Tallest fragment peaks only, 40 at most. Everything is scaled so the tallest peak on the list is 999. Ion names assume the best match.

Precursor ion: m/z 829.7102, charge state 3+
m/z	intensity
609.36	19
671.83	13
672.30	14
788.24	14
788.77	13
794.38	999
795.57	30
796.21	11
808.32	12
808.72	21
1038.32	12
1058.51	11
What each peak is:
* 808.72 = b10++
Potential peptides:
1) [+304.2071]-SFNYIEFHC[+57.0215]NM[+15.9949]DGYVDR [90%]
Modified residues: a TMTpro tag on the N-terminus, carbamidomethylation on C9 and oxidation on M11
Calculated monoisotopic mass: 2486.0956 Da
Precursor error: +5.3 ppm
Backbone bonds with an ion: 1 of 16
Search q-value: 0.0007
Precursor neutral mass: 2486.109 Da
Order not fixed by the main ion series: S1-N10, M11-R17

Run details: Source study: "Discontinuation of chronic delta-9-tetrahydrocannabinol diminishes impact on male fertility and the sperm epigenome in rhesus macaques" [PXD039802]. Species sampled: Macaca mulatta. Sample details: run type: fraction series; material: seminal fluid; mixed conditions: pre-THC, moderate THC, heavy THC and post-discontinuation samples plus pooled reference. Digest: trypsin. Mass spectrometer used: Orbitrap Fusion. The fragment scans are low resolution (about ±0.5 m/z).